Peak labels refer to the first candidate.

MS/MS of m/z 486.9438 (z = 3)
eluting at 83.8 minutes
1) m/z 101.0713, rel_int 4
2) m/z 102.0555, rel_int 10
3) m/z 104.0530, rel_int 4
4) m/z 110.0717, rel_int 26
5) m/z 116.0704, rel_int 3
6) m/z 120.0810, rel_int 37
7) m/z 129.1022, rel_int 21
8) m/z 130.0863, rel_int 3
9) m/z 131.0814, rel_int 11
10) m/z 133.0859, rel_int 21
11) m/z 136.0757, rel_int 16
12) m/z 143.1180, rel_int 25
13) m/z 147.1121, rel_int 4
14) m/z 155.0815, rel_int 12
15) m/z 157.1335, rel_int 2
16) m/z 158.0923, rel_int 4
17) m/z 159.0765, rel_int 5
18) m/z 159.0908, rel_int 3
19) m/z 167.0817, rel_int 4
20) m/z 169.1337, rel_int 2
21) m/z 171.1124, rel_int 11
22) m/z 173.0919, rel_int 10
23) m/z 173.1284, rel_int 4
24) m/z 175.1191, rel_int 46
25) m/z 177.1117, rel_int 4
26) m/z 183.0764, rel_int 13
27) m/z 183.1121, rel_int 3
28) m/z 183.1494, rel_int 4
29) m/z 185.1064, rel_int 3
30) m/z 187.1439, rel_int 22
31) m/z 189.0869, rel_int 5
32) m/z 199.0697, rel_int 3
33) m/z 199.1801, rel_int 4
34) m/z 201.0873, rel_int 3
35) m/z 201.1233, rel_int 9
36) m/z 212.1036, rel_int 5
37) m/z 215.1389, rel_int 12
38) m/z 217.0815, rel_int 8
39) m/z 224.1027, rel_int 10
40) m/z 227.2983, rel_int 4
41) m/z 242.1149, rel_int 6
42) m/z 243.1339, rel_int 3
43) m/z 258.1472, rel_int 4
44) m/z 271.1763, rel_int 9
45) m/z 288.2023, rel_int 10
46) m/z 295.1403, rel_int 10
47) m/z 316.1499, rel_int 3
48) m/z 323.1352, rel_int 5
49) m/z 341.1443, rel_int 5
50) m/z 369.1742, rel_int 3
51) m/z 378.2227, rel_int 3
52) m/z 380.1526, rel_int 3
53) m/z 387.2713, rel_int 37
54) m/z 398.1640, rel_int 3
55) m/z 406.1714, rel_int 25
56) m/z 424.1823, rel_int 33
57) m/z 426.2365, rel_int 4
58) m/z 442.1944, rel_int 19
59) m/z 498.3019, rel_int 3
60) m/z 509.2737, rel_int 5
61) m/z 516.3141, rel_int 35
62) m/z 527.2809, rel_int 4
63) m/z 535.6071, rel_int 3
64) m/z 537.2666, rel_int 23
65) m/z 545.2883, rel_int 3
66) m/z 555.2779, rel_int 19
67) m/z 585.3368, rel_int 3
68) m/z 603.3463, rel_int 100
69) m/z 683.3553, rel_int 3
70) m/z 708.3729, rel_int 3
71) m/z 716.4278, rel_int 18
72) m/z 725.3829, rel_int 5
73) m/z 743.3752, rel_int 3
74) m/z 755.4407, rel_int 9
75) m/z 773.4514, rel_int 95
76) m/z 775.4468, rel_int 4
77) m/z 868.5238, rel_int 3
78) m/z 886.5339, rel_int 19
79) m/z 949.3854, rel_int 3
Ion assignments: 102.0555 a1, 131.0814 int. GT-CO, 143.1180 int. LG-CO, 158.0923 y1-NH3, 159.0765 int. GT, 171.1124 int. LG, 173.0919 a2, 173.1284 int. LS-CO, 175.1191 y1, 183.0764 b2-H2O, 183.1121 int. LS-H2O, 187.1439 int. TI-CO, 189.0869 int. SE-CO, 199.0697 int. SE-H2O, 201.0873 b2, 201.1233 int. LS, 215.1389 int. TI, 217.0815 int. SE, 258.1472 int. GLS, 271.1763 y2-NH3, 288.2023 y2, 316.1499 int. SEV, 341.1443 b4-H2O, 378.2227 y7-H2O^2, 387.2713 y3, 442.1944 b5-H2O, 498.3019 y4-H2O, 516.3141 y4, 555.2779 b6-H2O, 585.3368 y5-H2O, 603.3463 y5, 716.4278 y6, 725.3829 b8-H2O, 755.4407 y7-H2O, 773.4514 y7, 868.5238 y8-H2O, 886.5339 y8
Proposed sequence: EAGTTILGLSEVIR
Estimated probability: 99%
Lower-ranked matches: none
PTMs: none; Calculated monoisotopic mass: 1457.8090 Da; Precursor error: +0.4 ppm; Share of listed intensity explained: 64%; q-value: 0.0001; From protein: Methyl accepting chemotaxis protein (mcp, Q1D8X3); Position in protein: 458-471; Species: Myxococcus xanthus; Residues the ladder does not order: E1-A2, G3-I6

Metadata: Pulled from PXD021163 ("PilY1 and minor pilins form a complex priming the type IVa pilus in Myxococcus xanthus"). Material from Myxococcus xanthus DK 1622 was analysed. Sample conditions: strain: DK1622 derivative. Digest: trypsin. The peptides were measured on Q Exactive.